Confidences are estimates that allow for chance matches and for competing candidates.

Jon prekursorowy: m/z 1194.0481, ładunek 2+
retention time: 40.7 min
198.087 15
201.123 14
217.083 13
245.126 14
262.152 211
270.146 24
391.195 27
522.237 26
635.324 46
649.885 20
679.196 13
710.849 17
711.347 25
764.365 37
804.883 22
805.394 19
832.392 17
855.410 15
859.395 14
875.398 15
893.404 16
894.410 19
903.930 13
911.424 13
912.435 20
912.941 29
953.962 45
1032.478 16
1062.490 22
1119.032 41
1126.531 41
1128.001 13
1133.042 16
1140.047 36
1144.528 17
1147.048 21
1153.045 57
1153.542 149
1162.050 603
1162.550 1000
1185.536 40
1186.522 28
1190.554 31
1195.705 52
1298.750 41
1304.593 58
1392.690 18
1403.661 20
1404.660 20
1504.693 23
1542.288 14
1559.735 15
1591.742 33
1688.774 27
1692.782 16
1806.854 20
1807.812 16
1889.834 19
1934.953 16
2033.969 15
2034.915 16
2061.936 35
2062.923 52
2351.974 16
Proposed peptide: LSSEM[Oxidation]NTSTVNSAREELMESR (99%)
Mods: oxidation on M5; Molecular formula: C93H159N29O40S2; Intensity explained: 75%; Bond coverage: 11 of 20; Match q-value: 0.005; Organism: Homo sapiens
Labelled peaks: 201.123 is b2, 245.126 is y2-NH3, 262.152 is y2, 270.146 is b3-H2O, 391.195 is y3, 522.237 is y4, 635.324 is y5, 710.849 is y12(2+), 711.347 is y12(2+)+i, 764.365 is y6, 804.883 is y14(2+), 855.410 is y15(2+), 875.398 is y7-H2O, 893.404 is y7, 903.930 is y16-NH3(2+), 912.435 is y16(2+), 912.941 is y16(2+)+i, 1032.478 is y8-NH3, 1162.050 is prec-CH4SO(2+), 1162.550 is prec-CH4SO(2+)+i, 1185.536 is prec-NH3(2+), 1190.554 is y10-NH3, 1304.593 is y11-NH3, 1403.661 is y12-NH3, 1404.660 is y12-NH3+i, 1504.693 is y13-NH3, 1559.735 is b15-CH4SO, 1591.742 is y14-NH3, 1688.774 is b16-CH4SO, 1692.782 is y15-NH3, 1806.854 is y16-NH3, 2061.936 is b19-CH4SO, 2062.923 is b19-CH4SO+i

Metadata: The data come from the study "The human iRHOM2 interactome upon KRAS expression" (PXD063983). The sample derives from Homo sapiens. Enzyme: trypsin. Mass spectrometer: Q Exactive. Fragmentation method: HCD.